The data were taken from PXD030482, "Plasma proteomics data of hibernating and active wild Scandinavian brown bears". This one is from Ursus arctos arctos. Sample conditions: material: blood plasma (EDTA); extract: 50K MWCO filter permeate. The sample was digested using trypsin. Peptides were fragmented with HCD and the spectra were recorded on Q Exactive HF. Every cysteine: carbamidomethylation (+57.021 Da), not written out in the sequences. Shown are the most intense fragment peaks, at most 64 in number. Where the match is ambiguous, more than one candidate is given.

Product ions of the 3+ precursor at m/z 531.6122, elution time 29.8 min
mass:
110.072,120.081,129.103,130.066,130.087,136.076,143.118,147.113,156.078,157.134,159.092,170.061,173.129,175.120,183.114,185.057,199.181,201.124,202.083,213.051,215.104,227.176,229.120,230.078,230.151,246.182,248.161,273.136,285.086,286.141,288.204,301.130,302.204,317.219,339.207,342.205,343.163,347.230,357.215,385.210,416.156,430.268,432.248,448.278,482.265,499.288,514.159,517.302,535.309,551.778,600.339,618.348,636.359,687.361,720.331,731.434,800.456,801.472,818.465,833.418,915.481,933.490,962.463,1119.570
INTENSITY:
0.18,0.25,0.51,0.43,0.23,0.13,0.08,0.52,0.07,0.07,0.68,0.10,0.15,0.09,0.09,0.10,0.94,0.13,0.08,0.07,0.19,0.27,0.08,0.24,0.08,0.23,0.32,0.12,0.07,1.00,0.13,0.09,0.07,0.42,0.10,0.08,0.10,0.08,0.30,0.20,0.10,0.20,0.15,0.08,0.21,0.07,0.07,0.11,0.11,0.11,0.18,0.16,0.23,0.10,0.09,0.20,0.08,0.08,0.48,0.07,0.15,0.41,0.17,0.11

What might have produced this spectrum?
{"LLDNWDSLTSTVTK": "confident, 99%"}

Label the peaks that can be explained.
y1 (147.113) | y2 (248.161) | y3 (347.230) | y4 (448.278) | y5 (535.309) | y6 (636.359) | b2 (227.176) | b3 (342.205) | y1-H2O (129.103) | y1-NH3 (130.087) | y2-H2O (230.151) | y4-H2O (430.268) | y5-H2O (517.302) | y6-H2O (618.348) | y7-H2O (731.434) | y8-H2O (818.465) | y9-H2O (933.490) | y10-H2O (1119.570) | a2 (199.181) | internal SL-CO (173.129) | internal SL-H2O (183.114) | internal SL (201.124) | internal DN-CO (202.083) | internal LD (229.120) | internal DN (230.078) | internal NW-CO (273.136) | internal NW (301.130) | internal LDN (343.163) | internal DNW (416.156) | imm W (159.092)

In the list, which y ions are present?
y1, y2, y3, y4, y5 and y6.